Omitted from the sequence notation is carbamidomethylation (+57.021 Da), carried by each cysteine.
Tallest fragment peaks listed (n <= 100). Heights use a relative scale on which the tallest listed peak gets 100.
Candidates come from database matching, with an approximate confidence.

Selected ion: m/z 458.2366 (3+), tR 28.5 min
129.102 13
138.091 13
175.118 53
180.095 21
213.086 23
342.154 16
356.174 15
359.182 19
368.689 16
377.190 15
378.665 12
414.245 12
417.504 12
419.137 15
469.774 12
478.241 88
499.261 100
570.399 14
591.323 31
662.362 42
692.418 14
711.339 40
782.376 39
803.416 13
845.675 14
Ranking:
- IRDNPDAITW[Oxidation]R - very likely, 90%
Mods: oxidation on W10
Elemental formula: C59H93N19O19
Calculated monoisotopic mass: 1371.6895 Da
Share of listed intensity explained: 70%
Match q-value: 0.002
Neutral mass: 1371.688 Da
Residues whose order the peaks leave open: I1-N4, P5-D6
What each peak is: 175.118 -> y1 | 213.086 -> PD internal | 356.174 -> b6++ | 359.182 -> y2-H2O | 377.190 -> y2 | 478.241 -> y3 | 499.261 -> b4 | 591.323 -> y4 | 662.362 -> y5 | 711.339 -> b6 | 782.376 -> b7

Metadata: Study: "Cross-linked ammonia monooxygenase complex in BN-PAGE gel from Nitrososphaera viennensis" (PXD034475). Organism of origin: Nitrososphaera viennensis EN76. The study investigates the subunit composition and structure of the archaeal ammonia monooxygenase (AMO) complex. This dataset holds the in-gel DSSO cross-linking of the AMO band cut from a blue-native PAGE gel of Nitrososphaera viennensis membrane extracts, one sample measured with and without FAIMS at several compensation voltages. Sample details: strain: EN76; material: membrane protein complex (ammonia monooxygenase band); treatment: DSSO cross-linking; medium: freshwater medium with ammonium chloride and pyruvate, continuous culture; extract: DDM membrane extract, BN-PAGE band 7. Digested with trypsin. Mass spectrometer Q Exactive HF, fragmentation HCD.